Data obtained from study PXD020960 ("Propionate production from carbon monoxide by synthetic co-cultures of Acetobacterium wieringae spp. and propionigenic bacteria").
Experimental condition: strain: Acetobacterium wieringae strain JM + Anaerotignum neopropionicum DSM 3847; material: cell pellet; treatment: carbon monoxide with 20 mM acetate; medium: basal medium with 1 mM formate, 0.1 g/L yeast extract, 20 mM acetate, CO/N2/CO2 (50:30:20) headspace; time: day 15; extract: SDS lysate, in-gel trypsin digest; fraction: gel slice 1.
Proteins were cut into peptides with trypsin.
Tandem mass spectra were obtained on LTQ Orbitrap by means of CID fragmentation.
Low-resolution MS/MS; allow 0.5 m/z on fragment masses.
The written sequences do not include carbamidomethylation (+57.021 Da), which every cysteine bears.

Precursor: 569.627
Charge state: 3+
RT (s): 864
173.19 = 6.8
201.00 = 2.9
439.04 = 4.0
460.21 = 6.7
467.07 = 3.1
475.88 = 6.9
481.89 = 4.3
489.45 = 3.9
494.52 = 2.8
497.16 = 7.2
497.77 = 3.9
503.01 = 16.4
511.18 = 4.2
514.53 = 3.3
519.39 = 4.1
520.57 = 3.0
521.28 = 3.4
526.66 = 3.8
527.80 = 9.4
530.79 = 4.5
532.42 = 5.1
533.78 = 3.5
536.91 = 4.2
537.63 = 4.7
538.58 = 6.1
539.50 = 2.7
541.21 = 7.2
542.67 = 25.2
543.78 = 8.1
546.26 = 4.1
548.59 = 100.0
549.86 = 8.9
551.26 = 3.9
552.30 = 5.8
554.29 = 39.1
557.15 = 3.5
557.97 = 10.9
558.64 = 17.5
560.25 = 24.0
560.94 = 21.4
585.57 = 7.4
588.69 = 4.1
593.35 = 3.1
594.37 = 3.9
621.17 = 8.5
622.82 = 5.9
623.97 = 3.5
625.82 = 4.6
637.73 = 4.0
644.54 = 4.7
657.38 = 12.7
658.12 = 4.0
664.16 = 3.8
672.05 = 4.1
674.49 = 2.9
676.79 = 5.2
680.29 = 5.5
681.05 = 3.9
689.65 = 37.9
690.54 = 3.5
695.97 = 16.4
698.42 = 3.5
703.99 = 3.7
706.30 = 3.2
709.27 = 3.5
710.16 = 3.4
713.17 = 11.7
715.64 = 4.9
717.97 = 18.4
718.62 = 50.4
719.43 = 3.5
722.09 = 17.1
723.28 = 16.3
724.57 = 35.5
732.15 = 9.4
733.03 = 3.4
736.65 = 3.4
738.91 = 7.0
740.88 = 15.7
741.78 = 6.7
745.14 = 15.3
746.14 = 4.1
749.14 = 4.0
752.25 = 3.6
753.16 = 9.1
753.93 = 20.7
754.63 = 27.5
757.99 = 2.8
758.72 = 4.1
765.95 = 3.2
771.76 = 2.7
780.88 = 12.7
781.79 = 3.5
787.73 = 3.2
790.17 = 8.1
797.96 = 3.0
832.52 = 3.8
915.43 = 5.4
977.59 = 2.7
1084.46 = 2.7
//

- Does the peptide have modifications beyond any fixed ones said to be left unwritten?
  Yes. Mods: oxidation on M12.

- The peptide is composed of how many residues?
  15 residues long.

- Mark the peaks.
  {"593.35": "y5", "1084.46": "y10", "542.67": "y10²⁺", "621.17": "y11²⁺", "689.65": "y12²⁺", "753.93": "y13²⁺", "503.01": "y13³⁺", "201.00": "b2", "467.07": "b4", "977.59": "b9", "557.97": "b10²⁺", "695.97": "b12²⁺", "780.88": "b14²⁺"}

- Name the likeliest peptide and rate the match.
    SLEHRPGSLHEM(ox)IGK, 99%

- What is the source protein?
  Bifunctional chorismate mutase/prephenate dehydratase (pheA, A0A136WFM1, Anaerotignum neopropionicum), residues 304 to 318.

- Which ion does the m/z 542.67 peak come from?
  m/z 542.67 is labelled y10²⁺, which refers to the last 10 residues (PGSLHEMIGK), charge 2+.

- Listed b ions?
  b2, b4, b9, b10, b12 and b14.